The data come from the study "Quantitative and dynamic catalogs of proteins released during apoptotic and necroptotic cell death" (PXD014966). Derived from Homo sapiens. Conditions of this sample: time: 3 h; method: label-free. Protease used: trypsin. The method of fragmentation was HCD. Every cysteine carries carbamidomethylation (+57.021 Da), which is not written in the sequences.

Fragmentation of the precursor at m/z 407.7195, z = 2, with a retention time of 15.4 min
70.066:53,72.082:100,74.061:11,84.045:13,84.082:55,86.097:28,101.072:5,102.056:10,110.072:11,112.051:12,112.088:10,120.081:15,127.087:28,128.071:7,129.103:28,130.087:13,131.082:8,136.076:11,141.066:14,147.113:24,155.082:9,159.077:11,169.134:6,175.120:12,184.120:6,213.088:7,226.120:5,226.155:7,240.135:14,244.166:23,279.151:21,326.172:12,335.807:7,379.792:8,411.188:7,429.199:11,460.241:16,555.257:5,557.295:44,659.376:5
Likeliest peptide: ASVPPTDK (0.98)
Mods: none | Molecular formula: C35H59N9O13 | Theoretical neutral mass: 813.4232 Da | Precursor error: +1.5 ppm | Bonds covered: 4 of 7 | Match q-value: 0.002 | Source protein: Prefoldin subunit 3 (VBP1, P61758) | Position in protein: 115-122 | Organism: Homo sapiens | Observed mass: 813.424 Da
Fragment ions:
imm P	70.066
imm V	72.082
imm T	74.061
imm K-NH3	84.082
y1-H2O	129.103
y1-NH3	130.087
a2	131.082
b2-H2O	141.066
y1	147.113
b2	159.077
b3-H2O	240.135
y5++	279.151
PPTD internal	411.188
y4	460.241
y5	557.295